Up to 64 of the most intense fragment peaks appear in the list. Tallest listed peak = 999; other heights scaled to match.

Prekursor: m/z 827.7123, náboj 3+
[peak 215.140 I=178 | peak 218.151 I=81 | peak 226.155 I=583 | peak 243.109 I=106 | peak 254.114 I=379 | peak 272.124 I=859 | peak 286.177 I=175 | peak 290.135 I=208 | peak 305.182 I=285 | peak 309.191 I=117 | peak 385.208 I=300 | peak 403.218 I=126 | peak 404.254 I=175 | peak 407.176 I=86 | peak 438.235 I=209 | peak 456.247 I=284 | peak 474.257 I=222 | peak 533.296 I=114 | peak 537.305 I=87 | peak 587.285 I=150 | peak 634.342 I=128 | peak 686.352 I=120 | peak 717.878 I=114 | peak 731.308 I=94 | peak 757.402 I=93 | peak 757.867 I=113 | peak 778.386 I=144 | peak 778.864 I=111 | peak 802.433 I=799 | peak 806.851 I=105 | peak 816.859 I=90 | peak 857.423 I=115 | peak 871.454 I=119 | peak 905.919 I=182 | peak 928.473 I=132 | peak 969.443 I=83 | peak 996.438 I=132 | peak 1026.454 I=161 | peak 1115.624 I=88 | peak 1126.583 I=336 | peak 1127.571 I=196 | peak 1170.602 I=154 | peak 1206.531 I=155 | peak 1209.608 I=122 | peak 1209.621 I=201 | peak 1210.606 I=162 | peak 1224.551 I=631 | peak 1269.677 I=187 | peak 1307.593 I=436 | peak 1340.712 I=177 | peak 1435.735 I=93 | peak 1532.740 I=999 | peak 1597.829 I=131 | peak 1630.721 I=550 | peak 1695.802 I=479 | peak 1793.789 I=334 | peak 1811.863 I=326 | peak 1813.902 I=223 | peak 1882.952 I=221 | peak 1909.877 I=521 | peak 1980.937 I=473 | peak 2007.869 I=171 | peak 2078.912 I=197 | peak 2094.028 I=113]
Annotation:
ion	m/z
int(TL)	215.140
y2	218.151
int(PK)	226.155
b3-H2O	272.124
int(TLA)	286.177
b3	290.135
y3	305.182
b4-H2O	385.208
b4	403.218
y4	404.254
b5-H2O	456.247
b5	474.257
y5	533.296
y6	634.342
y8	802.433
y15-H2O++	806.851
y9-H3PO4	871.454
y17-H3PO4++	905.919
y10-H3PO4	928.473
y10	1026.454
y12-H3PO4	1126.583
y12-H2O	1206.531
y12	1224.551
y13-H3PO4	1307.593
y15-H3PO4	1532.740
y15	1630.721
y16-H3PO4	1695.802
y16	1793.789
y19-H3PO4	1980.937
y18	2007.869
y19	2078.912
y20-H3PO4	2094.028
Candidate peptides:
* STTLAVDYPKT[Phospho]PTGS[Phospho]PATEVSAK (confidence 98%)
Modifications: phosphorylation on T11 and phosphorylation on S15 | Elemental formula: C101H167N25O43P2 | Precursor error: +1.0 ppm | Explained intensity: 66% | Backbone bonds with an ion: 13 of 22 | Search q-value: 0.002 | Neutral mass: 2480.115 Da

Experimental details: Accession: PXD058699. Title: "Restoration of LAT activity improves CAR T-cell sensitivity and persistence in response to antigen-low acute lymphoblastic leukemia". The sample was prepared from Homo sapiens. The proteins had been digested by trypsin. Instrument for these spectra: Q Exactive HF-X. Processing: isotope clusters collapsed and converted to charge 1; other peaks left as measured.